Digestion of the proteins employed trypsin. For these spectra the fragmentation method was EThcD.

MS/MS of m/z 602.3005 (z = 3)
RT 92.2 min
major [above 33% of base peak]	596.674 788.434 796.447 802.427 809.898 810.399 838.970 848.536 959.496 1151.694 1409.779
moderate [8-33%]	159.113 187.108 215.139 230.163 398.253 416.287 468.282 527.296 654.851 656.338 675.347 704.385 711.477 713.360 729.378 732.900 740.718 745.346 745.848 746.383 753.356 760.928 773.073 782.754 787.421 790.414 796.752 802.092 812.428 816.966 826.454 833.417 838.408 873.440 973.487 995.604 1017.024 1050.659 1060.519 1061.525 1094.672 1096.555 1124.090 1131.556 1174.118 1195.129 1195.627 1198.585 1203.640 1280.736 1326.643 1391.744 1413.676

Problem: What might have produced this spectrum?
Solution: {"SVIDGWASDLHQSYVK": 0.99}

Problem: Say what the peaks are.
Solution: 753.356 [y13^2], 809.898 [y14^2], 230.163 [z2], 973.487 [z8], 1060.519 [z9], 1131.556 [z10], 745.346 [z13^2], 187.108 [b2], 675.347 [c6], 746.383 [c7], 833.417 [c8], 1061.525 [c10], 1198.585 [c11], 1326.643 [c12], 1413.676 [c13], 838.408 [c15^2], 159.113 [a2], 745.848 [z13^2 isotope], 810.399 [y14^2 isotope]

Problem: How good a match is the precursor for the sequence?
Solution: Theoretical m/z 602.3003; mass error +0.3 ppm.

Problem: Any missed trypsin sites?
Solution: No missed cleavages.